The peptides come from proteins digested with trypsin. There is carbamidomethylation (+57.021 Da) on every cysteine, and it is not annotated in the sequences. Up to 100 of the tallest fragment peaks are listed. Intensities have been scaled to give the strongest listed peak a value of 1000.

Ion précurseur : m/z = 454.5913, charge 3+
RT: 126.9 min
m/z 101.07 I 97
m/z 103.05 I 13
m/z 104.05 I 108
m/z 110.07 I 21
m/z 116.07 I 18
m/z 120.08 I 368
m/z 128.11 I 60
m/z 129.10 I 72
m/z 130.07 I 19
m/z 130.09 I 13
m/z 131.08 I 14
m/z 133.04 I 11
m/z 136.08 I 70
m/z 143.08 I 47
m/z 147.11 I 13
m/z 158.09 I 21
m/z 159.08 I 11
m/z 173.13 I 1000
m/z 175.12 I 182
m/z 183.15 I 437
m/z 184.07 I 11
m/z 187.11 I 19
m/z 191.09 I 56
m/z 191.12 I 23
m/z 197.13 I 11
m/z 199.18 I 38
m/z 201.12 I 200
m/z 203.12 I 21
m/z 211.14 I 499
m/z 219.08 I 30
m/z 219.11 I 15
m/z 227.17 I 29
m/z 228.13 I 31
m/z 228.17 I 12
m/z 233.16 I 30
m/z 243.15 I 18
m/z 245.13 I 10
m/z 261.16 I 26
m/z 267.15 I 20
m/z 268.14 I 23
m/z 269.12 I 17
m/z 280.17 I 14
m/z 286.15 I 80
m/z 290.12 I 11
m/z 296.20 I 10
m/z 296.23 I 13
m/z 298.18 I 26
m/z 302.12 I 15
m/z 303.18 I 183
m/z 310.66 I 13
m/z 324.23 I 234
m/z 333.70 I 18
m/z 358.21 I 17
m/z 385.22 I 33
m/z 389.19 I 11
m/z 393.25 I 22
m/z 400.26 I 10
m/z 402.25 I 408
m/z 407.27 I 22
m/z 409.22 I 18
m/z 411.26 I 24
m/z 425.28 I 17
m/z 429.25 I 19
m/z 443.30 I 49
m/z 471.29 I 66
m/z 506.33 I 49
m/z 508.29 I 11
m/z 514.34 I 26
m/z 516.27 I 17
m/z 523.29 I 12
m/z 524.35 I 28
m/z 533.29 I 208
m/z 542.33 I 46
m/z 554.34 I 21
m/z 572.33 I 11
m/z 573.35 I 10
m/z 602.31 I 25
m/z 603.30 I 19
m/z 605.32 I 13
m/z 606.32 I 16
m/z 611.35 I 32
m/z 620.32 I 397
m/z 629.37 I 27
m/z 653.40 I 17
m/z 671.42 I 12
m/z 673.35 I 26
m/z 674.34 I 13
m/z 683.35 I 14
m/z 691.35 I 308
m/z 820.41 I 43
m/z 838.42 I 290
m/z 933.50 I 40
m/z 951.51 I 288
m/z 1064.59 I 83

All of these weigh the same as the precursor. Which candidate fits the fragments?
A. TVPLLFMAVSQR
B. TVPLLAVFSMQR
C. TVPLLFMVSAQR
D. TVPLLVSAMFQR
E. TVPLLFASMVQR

Answer: E, TVPLLFASMVQR.

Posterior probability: 99%
Ions assigned:
immonium Q	101.07
immonium M	104.05
immonium F	120.08
int. AS-CO	131.08
y1-NH3	158.09
int. AS	159.08
a2	173.13
y1	175.12
int. PL-CO	183.15
int. SM-CO	191.09
int. FA-CO	191.12
int. VP	197.13
int. LL-CO	199.18
b2	201.12
int. PL	211.14
int. SM	219.08
int. FA	219.11
int. LL	227.17
int. VQ	228.13
int. LF-CO	233.16
int. LF	261.16
y4²⁺	267.15
b3-H2O	280.17
y2-NH3	286.15
int. ASM	290.12
b3	298.18
y2	303.18
y5²⁺	310.66
int. PLL	324.23
y3-NH3	385.22
int. ASMV	389.19
b4-H2O	393.25
y3	402.25
b4	411.26
int. PLLF	471.29
b5-H2O	506.33
y4	533.29
int. PLLFA	542.33
y5-H2O	602.31
y5	620.32
int. PLLFAS	629.37
b6-H2O	653.40
b6	671.42
y6-H2O	673.35
y6	691.35
y7-H2O	820.41
y7	838.42
y8-H2O	933.50
y8	951.51
y9	1064.59